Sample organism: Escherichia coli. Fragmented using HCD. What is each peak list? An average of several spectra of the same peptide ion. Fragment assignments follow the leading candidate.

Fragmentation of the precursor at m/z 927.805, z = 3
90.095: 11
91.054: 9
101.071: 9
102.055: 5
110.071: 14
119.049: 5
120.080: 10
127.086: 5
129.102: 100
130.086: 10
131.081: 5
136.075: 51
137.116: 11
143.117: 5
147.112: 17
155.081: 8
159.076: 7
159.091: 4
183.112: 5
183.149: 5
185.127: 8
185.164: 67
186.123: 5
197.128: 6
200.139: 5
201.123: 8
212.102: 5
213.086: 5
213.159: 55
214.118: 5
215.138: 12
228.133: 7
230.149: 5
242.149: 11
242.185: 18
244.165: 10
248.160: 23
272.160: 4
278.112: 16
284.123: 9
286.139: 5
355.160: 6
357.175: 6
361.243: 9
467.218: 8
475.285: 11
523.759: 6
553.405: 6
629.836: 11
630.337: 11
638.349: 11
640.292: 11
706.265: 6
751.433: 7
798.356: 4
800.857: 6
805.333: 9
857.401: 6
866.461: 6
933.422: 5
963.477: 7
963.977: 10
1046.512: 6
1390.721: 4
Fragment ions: 102.055 immonium E | 129.102 y1-H2O | 130.086 y1-NH3 | 136.075 immonium Y | 147.112 y1 | 185.164 a2 | 213.159 b2 | 230.149 y2-H2O | 242.149 internal-AGI | 248.160 y2 | 284.123 internal-PGE | 286.139 internal-GID | 355.160 internal-PGEA | 357.175 internal-AGID | 361.243 y3 | 475.285 y4 | 553.405 b5 | 638.349 y5 | 751.433 y6 | 866.461 y7 | 1390.721 y13
Call: IVIKVNEDEM[+57.0215]YPGEAGIDIYNLTK [toss-up]; alternatively IVIKVNED[+57.0215]EMYPGEAGIDIYNLTK [long shot]; alternatively IVIKVNEDE[+57.0215]MYPGEAGIDIYNLTK [long shot]; alternatively IVIKVNE[+57.0215]DEMYPGEAGIDIYNLTK [long shot]
The doubt is over which residue is modified.
Protein: DNA-directed RNA polymerase subunit beta (rpoB, P0A8V2) | Taxon: Escherichia coli